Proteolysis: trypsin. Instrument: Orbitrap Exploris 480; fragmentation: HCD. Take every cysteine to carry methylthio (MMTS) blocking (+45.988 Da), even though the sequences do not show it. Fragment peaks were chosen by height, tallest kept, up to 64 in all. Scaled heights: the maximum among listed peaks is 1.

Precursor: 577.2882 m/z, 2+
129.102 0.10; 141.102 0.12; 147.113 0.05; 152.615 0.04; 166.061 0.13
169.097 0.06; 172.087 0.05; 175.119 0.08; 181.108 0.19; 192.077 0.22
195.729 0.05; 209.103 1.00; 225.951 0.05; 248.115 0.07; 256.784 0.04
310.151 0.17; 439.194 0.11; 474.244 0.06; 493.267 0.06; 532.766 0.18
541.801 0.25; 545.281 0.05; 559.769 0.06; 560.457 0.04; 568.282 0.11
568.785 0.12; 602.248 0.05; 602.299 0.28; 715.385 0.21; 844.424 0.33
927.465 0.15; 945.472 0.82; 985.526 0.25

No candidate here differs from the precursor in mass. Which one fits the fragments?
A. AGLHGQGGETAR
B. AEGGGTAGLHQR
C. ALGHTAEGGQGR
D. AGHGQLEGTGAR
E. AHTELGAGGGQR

Pick E, AHTELGAGGGQR. Matched b and y ions per candidate: 1 for A, 1 for B, 2 for C, 1 for D and 10 for E.

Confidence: high
Assignments: 175.119 (y1), 181.108 (a2), 209.103 (b2), 310.151 (b3), 439.194 (b4), 474.244 (y5), 532.766 (y11-H2O++), 545.281 (y6), 568.282 (precursor-H2O++), 568.785 (precursor-H2O++ iso1), 602.299 (y7), 715.385 (y8), 844.424 (y9), 927.465 (y10-H2O), 945.472 (y10)